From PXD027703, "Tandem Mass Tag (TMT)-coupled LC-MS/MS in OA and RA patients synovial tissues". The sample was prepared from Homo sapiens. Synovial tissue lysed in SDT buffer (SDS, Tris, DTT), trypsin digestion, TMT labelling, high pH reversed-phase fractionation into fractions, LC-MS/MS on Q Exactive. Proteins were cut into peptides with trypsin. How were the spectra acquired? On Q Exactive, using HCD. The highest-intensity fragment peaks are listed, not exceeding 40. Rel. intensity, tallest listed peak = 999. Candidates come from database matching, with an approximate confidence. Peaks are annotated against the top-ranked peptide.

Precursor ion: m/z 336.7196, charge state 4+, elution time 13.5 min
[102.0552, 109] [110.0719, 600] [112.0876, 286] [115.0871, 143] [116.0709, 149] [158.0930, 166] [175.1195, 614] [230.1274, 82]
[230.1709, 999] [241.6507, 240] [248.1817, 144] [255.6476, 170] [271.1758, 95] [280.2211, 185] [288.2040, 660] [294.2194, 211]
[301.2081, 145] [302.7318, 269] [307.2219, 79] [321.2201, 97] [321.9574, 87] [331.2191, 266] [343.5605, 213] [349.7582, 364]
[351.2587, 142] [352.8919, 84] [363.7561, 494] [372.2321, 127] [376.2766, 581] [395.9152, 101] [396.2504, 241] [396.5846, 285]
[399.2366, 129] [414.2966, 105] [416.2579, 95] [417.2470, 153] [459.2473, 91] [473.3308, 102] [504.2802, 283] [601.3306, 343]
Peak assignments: y1 (175.1195), y2 (288.2040), y3 (417.2470), y4 (504.2802), y5 (601.3306), b1^2 (294.2194), b5^3 (352.8919), y1-NH3 (158.0930), y2-NH3 (271.1758), y3-H2O (399.2366), b2-NH3^2 (363.7561), imm(E) (102.0552), imm(R-NH3) (112.0876), intact tag (230.1709)
Top candidate: (+229.16)-K(+229.16)RPSELR (confidence 0.99)
Modified residues: a TMT 6/10/11-plex tag on the N-terminus and a TMT 6/10/11-plex tag on K1
Formula: C53[13C]8H108N16[15N]2O15
Precursor mass error: +3.1 ppm
Backbone bonds with an ion: 6 of 6
Protein's organism: Homo sapiens